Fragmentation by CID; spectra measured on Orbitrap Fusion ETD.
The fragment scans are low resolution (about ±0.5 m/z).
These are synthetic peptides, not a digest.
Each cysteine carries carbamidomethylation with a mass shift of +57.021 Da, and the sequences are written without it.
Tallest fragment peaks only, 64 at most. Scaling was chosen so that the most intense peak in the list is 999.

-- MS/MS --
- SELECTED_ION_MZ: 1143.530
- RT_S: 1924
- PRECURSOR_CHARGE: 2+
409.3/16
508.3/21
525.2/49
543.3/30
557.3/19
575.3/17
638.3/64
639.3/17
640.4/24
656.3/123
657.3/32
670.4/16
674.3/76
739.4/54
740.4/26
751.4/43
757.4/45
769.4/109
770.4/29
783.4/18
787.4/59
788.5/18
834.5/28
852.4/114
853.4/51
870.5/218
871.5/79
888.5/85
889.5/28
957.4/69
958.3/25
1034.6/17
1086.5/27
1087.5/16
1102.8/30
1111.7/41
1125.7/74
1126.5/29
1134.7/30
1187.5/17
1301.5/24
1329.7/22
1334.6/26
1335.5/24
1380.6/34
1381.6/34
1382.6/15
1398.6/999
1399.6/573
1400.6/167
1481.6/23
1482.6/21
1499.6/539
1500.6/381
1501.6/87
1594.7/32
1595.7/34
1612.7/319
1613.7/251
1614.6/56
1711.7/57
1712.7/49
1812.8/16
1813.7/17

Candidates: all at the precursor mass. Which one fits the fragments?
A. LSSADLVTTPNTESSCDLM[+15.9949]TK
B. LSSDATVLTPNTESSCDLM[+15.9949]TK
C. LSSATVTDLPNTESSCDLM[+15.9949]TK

LSSDATVLTPNTESSCDLM[+15.9949]TK, choice B. Matched b and y ions stand at 13 for A, 17 for B and 10 for C.

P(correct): 0.99
Fragment ions: y4 508.3 | b6-H2O 557.3 | b6 575.3 | b7-H2O 656.3 | b7 674.3 | b8-H2O 769.4 | y6 783.4 | b8 787.4 | b8 isotope 788.5 | y7-H2O 852.4 | b9-H2O or y7 870.5 | b9 888.5 | b9 isotope 889.5 | y8 957.4 | y8 isotope 958.3 | y9 1086.5 | y9 isotope 1087.5 | precursor-H2O++ 1134.7 | y10 1187.5 | y11 1301.5 | b13 1329.7 | y12-H2O 1380.6 | y12 1398.6 | y12 isotope 1399.6 | y13-H2O 1481.6 | y13 1499.6 | y13 isotope 1500.6 | y14-H2O 1594.7 | y14 1612.7 | y14 isotope 1613.7 | y15 1711.7 | y15 isotope 1712.7